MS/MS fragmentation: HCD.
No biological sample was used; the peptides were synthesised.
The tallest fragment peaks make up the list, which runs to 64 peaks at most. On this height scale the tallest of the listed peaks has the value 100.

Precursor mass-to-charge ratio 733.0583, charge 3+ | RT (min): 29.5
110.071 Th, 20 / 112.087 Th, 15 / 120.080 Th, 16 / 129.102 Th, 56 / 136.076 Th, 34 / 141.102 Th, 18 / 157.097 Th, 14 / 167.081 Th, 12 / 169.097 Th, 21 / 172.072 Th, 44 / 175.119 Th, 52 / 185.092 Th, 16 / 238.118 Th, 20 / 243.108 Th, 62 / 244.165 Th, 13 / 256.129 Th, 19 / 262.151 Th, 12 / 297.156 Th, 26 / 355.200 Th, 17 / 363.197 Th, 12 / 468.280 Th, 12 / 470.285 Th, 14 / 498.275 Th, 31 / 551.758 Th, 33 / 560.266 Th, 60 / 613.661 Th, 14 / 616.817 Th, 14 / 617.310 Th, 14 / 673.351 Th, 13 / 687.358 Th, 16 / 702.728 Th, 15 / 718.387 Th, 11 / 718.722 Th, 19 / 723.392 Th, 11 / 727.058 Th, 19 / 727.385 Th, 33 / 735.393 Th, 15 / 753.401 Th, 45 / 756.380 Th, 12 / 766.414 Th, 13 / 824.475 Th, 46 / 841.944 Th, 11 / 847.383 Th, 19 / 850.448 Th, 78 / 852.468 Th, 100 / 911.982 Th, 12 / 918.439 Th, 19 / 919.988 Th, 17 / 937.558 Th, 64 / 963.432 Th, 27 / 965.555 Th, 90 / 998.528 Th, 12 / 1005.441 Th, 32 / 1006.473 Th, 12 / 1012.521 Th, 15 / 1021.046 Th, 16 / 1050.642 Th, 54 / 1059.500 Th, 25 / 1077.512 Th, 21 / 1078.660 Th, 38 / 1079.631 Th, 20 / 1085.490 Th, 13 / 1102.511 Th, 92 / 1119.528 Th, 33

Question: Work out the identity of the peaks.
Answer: 175.119 y(1), 262.151 y(2), 363.197 y(3), 1119.528 y(10), 560.266 y(10)(2+), 616.817 y(11)(2+), 673.351 y(12)(2+), 766.414 y(14)(2+), 850.448 y(16)(2+), 172.072 b(2), 243.108 b(3), 498.275 b(5), 753.401 b(8), 852.468 b(9), 965.555 b(10), 687.358 y(6)-NH3, 847.383 y(7)-NH3, 1005.441 y(9)-NH3, 1102.511 y(10)-NH3, 551.758 y(10)-NH3(2+), 841.944 y(16)-NH3(2+), 919.988 y(17)-NH3(2+), 735.393 b(8)-H2O, 470.285 a(5), 824.475 a(9), 937.558 a(10), 727.058 parent-H2O(3+), 727.385 parent-NH3(3+), 141.102 internal PA-CO, 157.097 internal PS-CO, 167.081 internal PS-H2O, 169.097 internal PA, 185.092 internal PS, 238.118 internal PAS-H2O, 256.129 internal PAS, 355.200 internal PASV, 468.280 internal PASVL, 112.087 immonium R-NH3

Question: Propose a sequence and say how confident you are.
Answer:
#1 GNAVRPASVLLPSAC[Carbamidomethyl]GQRTSR	high, 99%